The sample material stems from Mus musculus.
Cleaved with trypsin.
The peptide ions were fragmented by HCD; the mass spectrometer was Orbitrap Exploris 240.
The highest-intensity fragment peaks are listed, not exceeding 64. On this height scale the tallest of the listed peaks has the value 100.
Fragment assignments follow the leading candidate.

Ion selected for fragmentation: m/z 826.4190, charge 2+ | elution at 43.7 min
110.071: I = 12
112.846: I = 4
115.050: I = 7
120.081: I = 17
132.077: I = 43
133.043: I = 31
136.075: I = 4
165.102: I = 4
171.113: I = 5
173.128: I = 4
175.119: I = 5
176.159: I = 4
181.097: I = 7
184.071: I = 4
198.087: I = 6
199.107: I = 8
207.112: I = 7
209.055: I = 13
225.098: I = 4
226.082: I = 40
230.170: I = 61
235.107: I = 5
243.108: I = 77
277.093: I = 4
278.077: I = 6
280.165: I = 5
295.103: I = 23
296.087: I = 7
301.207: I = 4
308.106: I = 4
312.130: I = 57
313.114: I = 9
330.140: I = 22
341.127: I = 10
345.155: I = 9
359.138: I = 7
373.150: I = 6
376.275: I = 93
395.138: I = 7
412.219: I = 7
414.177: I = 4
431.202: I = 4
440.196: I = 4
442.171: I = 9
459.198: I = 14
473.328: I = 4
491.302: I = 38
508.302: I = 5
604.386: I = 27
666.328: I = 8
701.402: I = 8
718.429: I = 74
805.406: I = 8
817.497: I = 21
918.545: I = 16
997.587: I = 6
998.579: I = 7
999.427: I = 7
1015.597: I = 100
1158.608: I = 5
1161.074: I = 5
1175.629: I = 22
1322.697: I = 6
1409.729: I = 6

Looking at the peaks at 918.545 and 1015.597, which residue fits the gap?
Observed difference: 97.052. Matching residue: proline (P). Residue mass: 97.053.

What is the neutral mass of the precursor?
1650.823 Da = 2 × (m/z − 1.00728).

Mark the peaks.
376.275 = y_1 +K[TMT6plex] | 491.302 = y_2 +D | 604.386 = y_3 +L | 718.429 = y_4 +N | 817.497 = y_5 +V | 918.545 = y_6 +T | 1015.597 = y_7 +P | 508.302 = y_7²⁺ | 1175.629 = y_8 +C[Carbamidomethyl] | 1322.697 = y_9 +F | 1409.729 = y_10 +S | 243.108 = b_2 +NQ | 330.140 = b_3 +S | 701.402 = y_4-NH3 | 997.587 = y_7-H2O | 998.579 = y_7-NH3 | 1158.608 = y_8-NH3 | 225.098 = b_2-H2O | 226.082 = b_2-NH3 | 312.130 = b_3-H2O | 313.114 = b_3-NH3 | 459.198 = b_4-H2O | 171.113 = int PT-CO | 181.097 = int PT-H2O | 199.107 = int PT | 207.112 = int SF-CO | 235.107 = int SF | 308.106 = int FC[Carbamidomethyl] | 341.127 = int C[Carbamidomethyl]PT-H2O | 359.138 = int C[Carbamidomethyl]PT | 395.138 = int SFC[Carbamidomethyl] | 412.219 = int PTVN | 120.081 = Imm-F | 133.043 = Imm-C(cam) | 230.170 = intact tag

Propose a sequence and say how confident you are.
NQSFC[Carbamidomethyl]PTVNLDK[TMT6plex]
Match confidence: secure, 99%